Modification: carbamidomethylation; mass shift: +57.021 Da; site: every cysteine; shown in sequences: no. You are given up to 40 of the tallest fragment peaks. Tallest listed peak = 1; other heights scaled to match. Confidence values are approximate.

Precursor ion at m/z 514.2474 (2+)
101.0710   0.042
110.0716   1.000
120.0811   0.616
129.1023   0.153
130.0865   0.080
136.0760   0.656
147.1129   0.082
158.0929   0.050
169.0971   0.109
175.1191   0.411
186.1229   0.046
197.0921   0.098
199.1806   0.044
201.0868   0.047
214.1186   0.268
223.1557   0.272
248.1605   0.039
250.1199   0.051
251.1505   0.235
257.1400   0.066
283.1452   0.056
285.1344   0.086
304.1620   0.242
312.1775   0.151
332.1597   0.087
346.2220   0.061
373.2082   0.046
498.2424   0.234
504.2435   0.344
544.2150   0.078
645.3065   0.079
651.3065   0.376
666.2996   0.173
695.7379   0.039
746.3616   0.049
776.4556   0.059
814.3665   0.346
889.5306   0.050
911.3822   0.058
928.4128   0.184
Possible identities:
* VNYFAEER: 0.99
Molecular formula: C46H66N12O15; Precursor error: +3.1 ppm; Share of listed intensity explained: 52%; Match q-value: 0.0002
Fragment matches: y1 175.1191 | y2 304.1620 | y4 504.2435 | y5 651.3065 | y6 814.3665 | y7 928.4128 | b2 214.1186 | y1-NH3 158.0929 | y7-NH3 911.3822 | b2-NH3 197.0921 | a2 186.1229 | internal AE 201.0868 | immonium F 120.0811 | immonium Y 136.0760
Probable second peptide in the scan: HFDGSYSTFGEHR, charge 3, m/z 513.89; its peaks: b2 285.1344 | y2 312.1775 | y4 498.2424 | b5 544.2150 | y5 645.3065 | y6 746.3616

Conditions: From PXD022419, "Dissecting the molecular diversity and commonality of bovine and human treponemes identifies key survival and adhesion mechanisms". Proteins were subjected to digestion with trypsin. Recorded on Q Exactive.